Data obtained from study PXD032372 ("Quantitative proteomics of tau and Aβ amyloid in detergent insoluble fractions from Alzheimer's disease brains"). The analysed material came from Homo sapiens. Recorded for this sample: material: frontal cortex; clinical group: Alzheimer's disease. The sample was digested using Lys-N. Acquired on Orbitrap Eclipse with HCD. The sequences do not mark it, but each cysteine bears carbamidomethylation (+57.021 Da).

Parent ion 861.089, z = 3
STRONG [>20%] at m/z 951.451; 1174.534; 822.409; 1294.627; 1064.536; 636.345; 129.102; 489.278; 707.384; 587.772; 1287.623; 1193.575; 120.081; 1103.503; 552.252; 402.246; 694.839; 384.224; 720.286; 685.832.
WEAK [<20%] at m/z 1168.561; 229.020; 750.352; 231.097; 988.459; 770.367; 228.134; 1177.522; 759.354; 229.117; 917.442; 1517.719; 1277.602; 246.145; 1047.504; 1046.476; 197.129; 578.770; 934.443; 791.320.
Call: KSPAPSSDFADAITELEDAFSRQV, probability 0.90
Formula: C112H173N29O41 | Calculated monoisotopic mass: 2580.2344 Da | Matched intensity: 86% | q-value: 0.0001 | Taxon: Homo sapiens | Order not fixed by the main ion series: K1-A4, P5-D8, A10-D11, Q23-V24
Assigned peaks:
ion	m/z
imm(F)	120.08
y2-18	228.13
y2-17	229.12
int. TE	231.10
y2	246.15
b4	384.22
y3	402.25
y4	489.28
b11(2+)	552.25
b12-18(2+)	578.77
b12(2+)	587.77
y5	636.35
b14-18(2+)	685.83
b14(2+)	694.84
y6	707.38
b15-18(2+)	750.35
b15(2+)	759.35
b8	770.37
y7	822.41
b9	917.44
y8	951.45
y9-17	1047.50
y9	1064.54
b11	1103.50
b22(2+)	1168.56
b12	1174.53
y10	1193.58
y11-17	1277.60
b13	1287.62
y11	1294.63
b15	1517.72